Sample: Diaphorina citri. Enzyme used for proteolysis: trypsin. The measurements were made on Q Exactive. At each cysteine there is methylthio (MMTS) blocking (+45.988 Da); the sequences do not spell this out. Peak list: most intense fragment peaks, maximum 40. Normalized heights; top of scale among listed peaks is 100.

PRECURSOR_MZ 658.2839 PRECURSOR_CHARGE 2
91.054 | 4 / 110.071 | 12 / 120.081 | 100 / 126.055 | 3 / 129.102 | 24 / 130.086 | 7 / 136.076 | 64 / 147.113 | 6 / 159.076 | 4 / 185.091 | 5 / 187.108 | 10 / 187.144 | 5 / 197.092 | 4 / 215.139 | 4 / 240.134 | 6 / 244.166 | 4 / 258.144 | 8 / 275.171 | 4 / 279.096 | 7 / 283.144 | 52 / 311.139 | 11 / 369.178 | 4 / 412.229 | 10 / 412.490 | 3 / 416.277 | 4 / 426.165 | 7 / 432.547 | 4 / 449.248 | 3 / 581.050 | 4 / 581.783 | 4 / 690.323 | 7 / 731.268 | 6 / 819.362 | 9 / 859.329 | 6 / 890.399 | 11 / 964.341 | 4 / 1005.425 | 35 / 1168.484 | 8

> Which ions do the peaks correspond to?
147.113 [y1+]; 275.171 [y2+]; 412.229 [y3+]; 690.323 [y5+]; 819.362 [y6+]; 890.399 [y7+]; 1005.425 [y8+]; 1168.484 [y9+]; 311.139 [b2+]; 426.165 [b3+]; 129.102 [y1-H2O+]; 130.086 [y1-NH3+]; 258.144 [y2-NH3+]; 283.144 [a2+]; 279.096 [YD internal]; 110.071 [imm. H]; 120.081 [imm. F]; 136.076 [imm. Y]

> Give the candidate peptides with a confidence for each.
FYDAEDYHQK
Estimated confidence: 99%

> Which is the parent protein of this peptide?
peptide-methionine (S)-S-oxide reductase (LOC103506366, A0A3Q0ISB0), residues 93 to 102.